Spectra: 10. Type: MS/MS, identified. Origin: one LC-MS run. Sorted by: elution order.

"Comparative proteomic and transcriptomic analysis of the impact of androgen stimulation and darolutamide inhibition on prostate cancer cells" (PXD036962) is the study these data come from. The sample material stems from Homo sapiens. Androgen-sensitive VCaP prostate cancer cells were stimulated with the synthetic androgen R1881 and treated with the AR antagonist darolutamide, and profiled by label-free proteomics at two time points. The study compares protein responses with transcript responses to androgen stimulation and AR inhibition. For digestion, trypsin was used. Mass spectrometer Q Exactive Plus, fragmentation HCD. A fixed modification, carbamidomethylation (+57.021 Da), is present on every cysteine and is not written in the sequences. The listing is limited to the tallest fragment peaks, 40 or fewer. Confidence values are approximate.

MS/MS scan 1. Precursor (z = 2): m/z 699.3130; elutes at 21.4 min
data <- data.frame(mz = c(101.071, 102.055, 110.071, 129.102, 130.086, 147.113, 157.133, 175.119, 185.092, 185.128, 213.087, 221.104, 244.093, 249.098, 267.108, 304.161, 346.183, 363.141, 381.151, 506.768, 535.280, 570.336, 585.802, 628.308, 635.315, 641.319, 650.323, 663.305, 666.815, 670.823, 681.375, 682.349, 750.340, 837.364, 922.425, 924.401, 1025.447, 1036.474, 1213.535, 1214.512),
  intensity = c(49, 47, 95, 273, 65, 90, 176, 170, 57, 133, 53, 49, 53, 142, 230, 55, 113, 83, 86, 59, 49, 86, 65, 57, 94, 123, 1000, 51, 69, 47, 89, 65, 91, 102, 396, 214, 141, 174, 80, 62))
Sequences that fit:
* KDETSSSSEANSR: 90%
Ions assigned: [(924.401, "y9"), (175.119, "y1"), (1025.447, "y10"), (837.364, "y8"), (750.340, "y7"), (663.305, "y6"), (102.055, "imm. E")]

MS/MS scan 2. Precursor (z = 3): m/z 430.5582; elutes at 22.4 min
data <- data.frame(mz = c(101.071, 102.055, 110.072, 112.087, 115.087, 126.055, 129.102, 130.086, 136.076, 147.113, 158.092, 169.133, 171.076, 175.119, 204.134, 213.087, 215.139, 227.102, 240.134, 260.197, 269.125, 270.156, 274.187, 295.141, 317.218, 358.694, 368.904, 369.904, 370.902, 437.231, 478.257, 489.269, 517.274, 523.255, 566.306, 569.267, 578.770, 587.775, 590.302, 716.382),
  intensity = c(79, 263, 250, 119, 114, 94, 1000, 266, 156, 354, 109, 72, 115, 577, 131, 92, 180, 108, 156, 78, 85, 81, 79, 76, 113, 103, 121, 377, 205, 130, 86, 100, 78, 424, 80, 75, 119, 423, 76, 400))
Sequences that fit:
* QSTEKPEETLK: 90%
Ions assigned: [(129.102, "y1-H2O"), (716.382, "y6"), (147.113, "y1"), (130.086, "y1-NH3"), (102.055, "imm. E"), (358.694, "y6++"), (478.257, "y8-H2O++"), (101.071, "a1"), (260.197, "y2")]

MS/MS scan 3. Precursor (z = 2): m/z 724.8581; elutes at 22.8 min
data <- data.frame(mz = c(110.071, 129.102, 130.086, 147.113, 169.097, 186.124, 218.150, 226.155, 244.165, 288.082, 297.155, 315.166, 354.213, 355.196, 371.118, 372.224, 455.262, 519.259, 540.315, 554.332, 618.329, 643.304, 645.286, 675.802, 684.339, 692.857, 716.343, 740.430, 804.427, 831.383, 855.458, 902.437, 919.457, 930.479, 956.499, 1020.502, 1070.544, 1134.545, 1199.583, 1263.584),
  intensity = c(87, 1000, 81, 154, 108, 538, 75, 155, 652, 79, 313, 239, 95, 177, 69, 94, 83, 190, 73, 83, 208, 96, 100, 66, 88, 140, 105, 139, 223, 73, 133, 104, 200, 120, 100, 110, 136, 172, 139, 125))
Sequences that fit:
* GKENTDSVVM[Oxidation]QPK: 99%
Ions assigned: [(129.102, "y1-H2O"), (244.165, "y2"), (186.124, "b2"), (297.155, "b3-H2O"), (315.166, "b3"), (804.427, "y7"), (618.329, "y5"), (919.457, "y8"), (519.259, "y4"), (355.196, "y3-NH3"), (1134.545, "y10"), (226.155, "y2-H2O"), (147.113, "y1"), (692.857, "p-CH4SO++"), (1199.583, "y11-CH4SO"), (740.430, "y7-CH4SO"), (1070.544, "y10-CH4SO"), (855.458, "y8-CH4SO"), (1263.584, "y11"), (1020.502, "y9"), (169.097, "b2-NH3"), (716.343, "p-NH3++"), (956.499, "y9-CH4SO"), (645.286, "b6"), (354.213, "y3-H2O"), (372.224, "y3"), (455.262, "y4-CH4SO"), (554.332, "y5-CH4SO"), (130.086, "y1-NH3"), (831.383, "b8")]

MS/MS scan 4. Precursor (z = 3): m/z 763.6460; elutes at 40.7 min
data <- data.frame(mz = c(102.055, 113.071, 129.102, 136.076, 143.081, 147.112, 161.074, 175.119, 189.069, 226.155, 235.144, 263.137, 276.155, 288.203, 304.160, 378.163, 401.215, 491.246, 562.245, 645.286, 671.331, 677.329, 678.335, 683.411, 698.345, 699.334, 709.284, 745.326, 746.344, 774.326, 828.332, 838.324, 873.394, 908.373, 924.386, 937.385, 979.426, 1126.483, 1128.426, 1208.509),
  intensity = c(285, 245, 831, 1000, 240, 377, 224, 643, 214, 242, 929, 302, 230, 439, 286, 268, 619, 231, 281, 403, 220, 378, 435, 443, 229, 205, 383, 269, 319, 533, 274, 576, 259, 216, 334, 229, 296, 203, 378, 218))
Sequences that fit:
* VYDPKNEEDDM[Oxidation]VEM[Oxidation]EEER: 90%
Ions assigned: [(136.076, "imm. Y"), (235.144, "a2"), (175.119, "y1"), (838.324, "y6"), (774.326, "y6-CH4SO"), (645.286, "y5-CH4SO"), (709.284, "y5"), (263.137, "b2"), (304.160, "y2"), (102.055, "imm. E"), (562.245, "y4"), (378.163, "b3"), (873.394, "y7-CH4SO"), (937.385, "y7"), (699.334, "b6-H2O")]

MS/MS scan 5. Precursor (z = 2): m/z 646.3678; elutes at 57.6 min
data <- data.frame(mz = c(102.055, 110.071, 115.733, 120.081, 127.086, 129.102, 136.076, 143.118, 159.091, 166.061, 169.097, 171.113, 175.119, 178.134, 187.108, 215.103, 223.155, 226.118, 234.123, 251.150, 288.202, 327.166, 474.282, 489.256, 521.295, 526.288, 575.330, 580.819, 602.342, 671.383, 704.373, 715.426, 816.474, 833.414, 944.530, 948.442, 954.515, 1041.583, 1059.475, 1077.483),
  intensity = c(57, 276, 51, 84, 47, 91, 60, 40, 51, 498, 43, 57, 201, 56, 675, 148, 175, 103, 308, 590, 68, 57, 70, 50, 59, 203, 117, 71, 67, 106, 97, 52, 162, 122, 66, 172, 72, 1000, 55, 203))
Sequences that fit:
* IHPQTIIAGWR: 99%
Ions assigned: [(1041.583, "y9"), (251.150, "b2"), (110.071, "imm. H"), (175.119, "y1"), (223.155, "a2"), (816.474, "y7"), (226.118, "internal PQ"), (580.819, "y10-H2O++"), (602.342, "y5"), (944.530, "y8"), (521.295, "y9++"), (327.166, "internal PQT"), (715.426, "y6"), (159.091, "imm. W"), (489.256, "y4")]
Likely co-fragmented peptide: DVEDEETWIR (2+), giving b2 215.103, y2 288.202, y3 474.282, y4 575.330, y5 704.373, y6 833.414, y7 948.442, y8 1077.483

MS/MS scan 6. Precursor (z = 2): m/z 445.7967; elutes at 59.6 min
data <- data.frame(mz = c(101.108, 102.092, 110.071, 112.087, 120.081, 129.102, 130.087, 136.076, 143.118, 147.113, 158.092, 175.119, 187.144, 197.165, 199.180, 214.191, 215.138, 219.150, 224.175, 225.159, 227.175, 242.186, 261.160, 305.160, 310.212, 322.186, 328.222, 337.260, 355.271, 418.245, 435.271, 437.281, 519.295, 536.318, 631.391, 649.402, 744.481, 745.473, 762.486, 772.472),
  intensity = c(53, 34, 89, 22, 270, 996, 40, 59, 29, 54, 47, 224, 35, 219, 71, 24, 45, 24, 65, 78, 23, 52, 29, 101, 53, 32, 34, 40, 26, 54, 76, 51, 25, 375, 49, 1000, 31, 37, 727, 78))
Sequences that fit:
* KLLTLFR: 99%
Ions assigned: [(649.402, "y5"), (762.486, "y6"), (536.318, "y4"), (120.081, "imm. F"), (175.119, "y1"), (305.160, "y2-NH3"), (225.159, "b2-NH3"), (435.271, "y3"), (199.180, "internal LL-CO"), (224.175, "b2-H2O"), (418.245, "y3-NH3"), (310.212, "internal LLT-H2O"), (101.108, "a1"), (242.186, "b2"), (437.281, "p-NH3++"), (631.391, "y5-H2O"), (158.092, "y1-NH3"), (215.138, "internal LT"), (337.260, "b3-H2O"), (187.144, "internal LT-CO"), (328.222, "internal LLT"), (322.186, "y2"), (744.481, "y6-H2O"), (261.160, "internal LF"), (355.271, "b3"), (519.295, "y4-NH3"), (214.191, "a2"), (227.175, "internal LL"), (112.087, "imm. R-NH3")]

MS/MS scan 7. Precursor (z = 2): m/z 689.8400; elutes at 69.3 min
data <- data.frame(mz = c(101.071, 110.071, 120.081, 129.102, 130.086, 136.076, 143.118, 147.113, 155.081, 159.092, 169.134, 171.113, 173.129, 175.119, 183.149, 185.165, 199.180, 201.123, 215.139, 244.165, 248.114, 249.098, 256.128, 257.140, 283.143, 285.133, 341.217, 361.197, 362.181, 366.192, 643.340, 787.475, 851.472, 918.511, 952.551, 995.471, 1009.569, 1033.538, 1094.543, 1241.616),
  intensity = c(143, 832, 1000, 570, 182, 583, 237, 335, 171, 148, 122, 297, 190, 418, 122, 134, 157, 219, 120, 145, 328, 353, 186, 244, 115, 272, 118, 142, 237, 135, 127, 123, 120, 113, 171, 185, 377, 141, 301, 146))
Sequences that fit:
* HFVGWVWYER: 90%
Ions assigned: [(120.081, "imm. F"), (110.071, "imm. H"), (136.076, "imm. Y"), (175.119, "y1"), (1094.543, "y8"), (285.133, "b2"), (257.140, "a2"), (995.471, "y7"), (159.092, "imm. W"), (1241.616, "y9"), (366.192, "b3-H2O")]

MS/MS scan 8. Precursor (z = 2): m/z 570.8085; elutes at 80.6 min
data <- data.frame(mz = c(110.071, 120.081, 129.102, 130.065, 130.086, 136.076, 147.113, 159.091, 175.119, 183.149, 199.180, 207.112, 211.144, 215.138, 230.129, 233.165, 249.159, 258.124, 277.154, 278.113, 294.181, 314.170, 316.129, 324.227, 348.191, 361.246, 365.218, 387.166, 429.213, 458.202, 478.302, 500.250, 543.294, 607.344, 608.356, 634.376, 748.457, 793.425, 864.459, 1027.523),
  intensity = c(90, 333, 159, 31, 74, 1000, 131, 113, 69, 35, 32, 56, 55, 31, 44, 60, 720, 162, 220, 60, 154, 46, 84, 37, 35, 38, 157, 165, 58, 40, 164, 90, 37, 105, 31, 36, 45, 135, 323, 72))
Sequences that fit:
* LYAWELAFK: 99%
Ions assigned: [(136.076, "imm. Y"), (249.159, "a2"), (120.081, "imm. F"), (864.459, "y7"), (277.154, "b2"), (387.166, "internal AWE"), (478.302, "y4"), (258.124, "internal AW"), (129.102, "y1-H2O"), (365.218, "y3"), (294.181, "y2"), (793.425, "y6"), (147.113, "y1"), (159.091, "imm. W"), (607.344, "y5"), (500.250, "internal AWEL"), (316.129, "internal WE"), (130.086, "y1-NH3"), (1027.523, "y8"), (429.213, "internal WEL"), (314.170, "internal ELA"), (230.129, "internal AW-CO"), (348.191, "b3")]

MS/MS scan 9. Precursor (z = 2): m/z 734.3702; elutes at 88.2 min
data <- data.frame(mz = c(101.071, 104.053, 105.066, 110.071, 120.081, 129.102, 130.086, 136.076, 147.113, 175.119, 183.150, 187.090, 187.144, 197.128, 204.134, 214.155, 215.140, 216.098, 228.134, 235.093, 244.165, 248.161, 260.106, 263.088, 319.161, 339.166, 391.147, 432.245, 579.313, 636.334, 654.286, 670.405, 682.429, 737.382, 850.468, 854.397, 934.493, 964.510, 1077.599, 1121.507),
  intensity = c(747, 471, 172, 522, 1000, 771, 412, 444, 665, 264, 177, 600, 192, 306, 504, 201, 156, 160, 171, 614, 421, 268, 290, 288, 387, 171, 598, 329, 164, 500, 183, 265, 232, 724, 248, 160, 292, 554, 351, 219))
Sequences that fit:
* QSVGNKSMSFPTGK: 90%
Ions assigned: [(120.081, "imm. F"), (129.102, "y1-H2O"), (101.071, "a1"), (147.113, "y1"), (204.134, "y2"), (636.334, "y6"), (104.053, "imm. M"), (130.086, "y1-NH3"), (216.098, "b2")]

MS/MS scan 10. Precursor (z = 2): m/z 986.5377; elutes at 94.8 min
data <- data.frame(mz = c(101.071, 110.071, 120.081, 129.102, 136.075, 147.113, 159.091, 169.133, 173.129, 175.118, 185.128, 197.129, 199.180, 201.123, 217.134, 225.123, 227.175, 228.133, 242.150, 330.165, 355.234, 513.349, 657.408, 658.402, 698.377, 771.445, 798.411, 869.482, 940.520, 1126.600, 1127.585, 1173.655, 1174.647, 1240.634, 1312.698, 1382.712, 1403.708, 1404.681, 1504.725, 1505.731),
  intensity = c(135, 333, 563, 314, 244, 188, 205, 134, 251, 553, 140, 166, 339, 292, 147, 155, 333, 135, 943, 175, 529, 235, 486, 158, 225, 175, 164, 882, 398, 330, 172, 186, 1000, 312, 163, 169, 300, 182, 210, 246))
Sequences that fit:
* LQLLTYNWAPDLGAALGR: 99%
Ions assigned: [(242.150, "b2"), (869.482, "y9"), (175.118, "y1"), (355.234, "b3"), (657.408, "y7"), (940.520, "y10"), (199.180, "internal LL-CO"), (227.175, "internal LL"), (1126.600, "y11"), (1240.634, "y12"), (1403.708, "y13"), (136.075, "imm. Y"), (159.091, "imm. W"), (225.123, "b2-NH3"), (185.128, "internal AL"), (101.071, "imm. Q")]